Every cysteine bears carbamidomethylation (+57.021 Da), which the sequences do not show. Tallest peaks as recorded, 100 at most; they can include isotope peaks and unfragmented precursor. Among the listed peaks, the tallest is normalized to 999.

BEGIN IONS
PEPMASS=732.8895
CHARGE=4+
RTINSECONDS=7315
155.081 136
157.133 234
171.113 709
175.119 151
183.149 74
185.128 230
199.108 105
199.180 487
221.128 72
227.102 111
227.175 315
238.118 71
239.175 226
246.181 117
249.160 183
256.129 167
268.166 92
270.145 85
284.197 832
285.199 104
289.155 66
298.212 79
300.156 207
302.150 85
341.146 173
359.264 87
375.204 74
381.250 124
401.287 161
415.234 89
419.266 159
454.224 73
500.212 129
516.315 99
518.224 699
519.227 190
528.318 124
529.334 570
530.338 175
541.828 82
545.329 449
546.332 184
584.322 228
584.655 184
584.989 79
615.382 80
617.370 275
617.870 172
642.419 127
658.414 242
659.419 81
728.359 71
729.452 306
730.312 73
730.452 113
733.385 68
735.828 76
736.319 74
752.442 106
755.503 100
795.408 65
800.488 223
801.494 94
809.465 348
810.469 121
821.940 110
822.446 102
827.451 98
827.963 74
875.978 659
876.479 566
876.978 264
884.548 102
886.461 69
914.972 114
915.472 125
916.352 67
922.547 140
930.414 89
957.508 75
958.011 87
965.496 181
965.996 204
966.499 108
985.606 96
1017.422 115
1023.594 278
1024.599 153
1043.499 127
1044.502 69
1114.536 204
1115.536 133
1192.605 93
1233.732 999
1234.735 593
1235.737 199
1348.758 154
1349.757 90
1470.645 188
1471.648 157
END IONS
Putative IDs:
* IIATFPENLTADQRQSDDLAALGELVK, probability 99%
Formula: C128H210N34O44
Precursor mass error: +1.7 ppm
Bond coverage: 12 of 26
Source protein: Isocitrate dehydrogenase [NADP] (icd, Q5LKR6)
Location: 51-77
Organism: Ruegeria pomeroyi
Order taken from the database: T4-N8, A11-D12, Q13-L19, G23-E24, V26-K27
Fragment ions: 199.180 is a2; 545.329 is y5; 227.175 is b2; 729.452 is y7; 658.414 is y6; 800.488 is y8; 965.996 is y18^2 M+1; 546.332 is y5 M+1; 965.496 is y18^2; 915.472 is y17^2 M+1; 528.318 is b5-H2O; 381.250 is b4-H2O; 246.181 is y2; 914.972 is y17^2; 730.452 is y7 M+1; 821.940 is y15^2; 966.499 is y18^2 M+2; 822.446 is y15^2 M+1; 801.494 is y8 M+1; 359.264 is y3; 659.419 is y6 M+1; 298.212 is b3; 886.461 is b8

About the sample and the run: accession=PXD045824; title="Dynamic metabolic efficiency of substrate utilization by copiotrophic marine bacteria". The study's record names Alteromonas macleodii and Ruegeria pomeroyi DSS-3. Recorded for this sample: strain: DSS-3; material: cells; medium: glucose + acetate. enzyme=trypsin. The instrument used was Orbitrap Fusion.